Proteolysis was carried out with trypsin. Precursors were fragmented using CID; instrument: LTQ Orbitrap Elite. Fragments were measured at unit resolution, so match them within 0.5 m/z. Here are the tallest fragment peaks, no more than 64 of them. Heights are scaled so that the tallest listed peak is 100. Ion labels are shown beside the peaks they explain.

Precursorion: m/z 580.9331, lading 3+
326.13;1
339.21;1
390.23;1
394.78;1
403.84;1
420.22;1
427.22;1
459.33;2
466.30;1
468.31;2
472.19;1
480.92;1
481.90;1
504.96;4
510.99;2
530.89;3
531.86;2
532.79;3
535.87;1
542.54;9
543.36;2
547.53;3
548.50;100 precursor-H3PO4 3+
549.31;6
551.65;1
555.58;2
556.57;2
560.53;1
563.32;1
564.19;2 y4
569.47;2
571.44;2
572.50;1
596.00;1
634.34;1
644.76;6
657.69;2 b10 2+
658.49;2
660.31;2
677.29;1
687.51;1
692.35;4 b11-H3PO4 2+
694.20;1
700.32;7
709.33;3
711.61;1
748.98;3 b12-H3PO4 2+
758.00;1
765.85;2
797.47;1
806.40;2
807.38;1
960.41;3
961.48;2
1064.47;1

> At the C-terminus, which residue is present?
Lysine (K)

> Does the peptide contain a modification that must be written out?
Yes, phosphorylation on S11.

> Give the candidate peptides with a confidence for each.
- LDREYEEEIHS(ph)LK: 0.99

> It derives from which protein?
SynGAP alpha2 isoform (Syngap1, A0A2S1B6B8), residues 1174 to 1186.